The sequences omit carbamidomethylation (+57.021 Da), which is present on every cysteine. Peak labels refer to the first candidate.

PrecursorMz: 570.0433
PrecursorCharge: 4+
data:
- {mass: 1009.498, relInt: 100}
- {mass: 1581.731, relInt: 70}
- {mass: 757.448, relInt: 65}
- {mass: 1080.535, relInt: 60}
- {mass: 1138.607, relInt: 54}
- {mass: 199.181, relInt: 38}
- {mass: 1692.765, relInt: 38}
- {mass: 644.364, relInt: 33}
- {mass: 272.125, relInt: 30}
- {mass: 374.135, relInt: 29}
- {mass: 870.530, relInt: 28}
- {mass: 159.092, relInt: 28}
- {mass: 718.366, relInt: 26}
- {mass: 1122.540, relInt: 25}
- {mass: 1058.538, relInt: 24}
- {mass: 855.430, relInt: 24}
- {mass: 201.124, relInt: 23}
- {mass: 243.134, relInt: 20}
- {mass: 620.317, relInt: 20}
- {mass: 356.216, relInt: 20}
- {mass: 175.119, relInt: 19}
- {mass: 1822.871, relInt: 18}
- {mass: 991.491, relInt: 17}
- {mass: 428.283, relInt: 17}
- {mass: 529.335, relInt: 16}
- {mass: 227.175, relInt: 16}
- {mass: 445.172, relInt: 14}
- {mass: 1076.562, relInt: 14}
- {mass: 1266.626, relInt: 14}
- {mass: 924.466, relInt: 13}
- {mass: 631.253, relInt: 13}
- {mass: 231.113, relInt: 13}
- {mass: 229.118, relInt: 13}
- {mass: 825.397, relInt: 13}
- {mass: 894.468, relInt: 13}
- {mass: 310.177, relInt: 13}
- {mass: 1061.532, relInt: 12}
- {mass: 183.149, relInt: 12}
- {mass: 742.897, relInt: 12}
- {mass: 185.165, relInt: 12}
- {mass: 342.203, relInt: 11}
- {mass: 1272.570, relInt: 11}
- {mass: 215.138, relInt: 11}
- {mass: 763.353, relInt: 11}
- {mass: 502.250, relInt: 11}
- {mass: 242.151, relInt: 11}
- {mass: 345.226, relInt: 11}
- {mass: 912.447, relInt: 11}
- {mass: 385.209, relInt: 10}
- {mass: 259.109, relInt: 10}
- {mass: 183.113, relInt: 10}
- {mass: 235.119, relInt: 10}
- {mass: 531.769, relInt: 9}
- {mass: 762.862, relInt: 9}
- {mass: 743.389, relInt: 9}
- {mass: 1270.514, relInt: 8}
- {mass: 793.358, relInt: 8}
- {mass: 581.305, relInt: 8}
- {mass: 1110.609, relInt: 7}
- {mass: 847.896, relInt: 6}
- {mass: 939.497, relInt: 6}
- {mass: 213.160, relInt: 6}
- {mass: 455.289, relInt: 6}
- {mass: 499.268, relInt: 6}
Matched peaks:
* 199.181 = a2
* 227.175 = b2
* 310.177 = y2
* 342.203 = internal-LEV
* 356.216 = b3
* 455.289 = b4
* 718.366 = b13-NH3(2+)
* 762.862 = y13(2+)
* 825.397 = y7
* 924.466 = y8
* 1061.532 = y9
* 1581.731 = y14
* 1692.765 = y15-NH3
* 1822.871 = y16
Interpretation: ILEVLQGPDNHHVSAEDLYK 0.90
Mods: none; Precursor error: +0.2 ppm; Share of listed intensity explained: 24%; Backbone bonds with an ion: 9 of 19; Source protein: Ferric uptake regulation protein (fur, A0A144D9F5); Residues: 22-41; Taxon: Enterobacter cloacae

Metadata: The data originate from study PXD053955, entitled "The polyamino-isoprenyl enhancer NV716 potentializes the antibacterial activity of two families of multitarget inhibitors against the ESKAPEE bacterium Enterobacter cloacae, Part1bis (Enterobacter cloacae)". Species sampled: Enterobacter cloacae. Sample details: strain: ATCC 23355; material: cell lysate; extract: streptavidin enrichment of click-labelled proteins. enzyme=trypsin. These spectra were measured on Q Exactive Plus. Where isotope peaks gave a fragment's charge, it was converted to its singly charged m/z.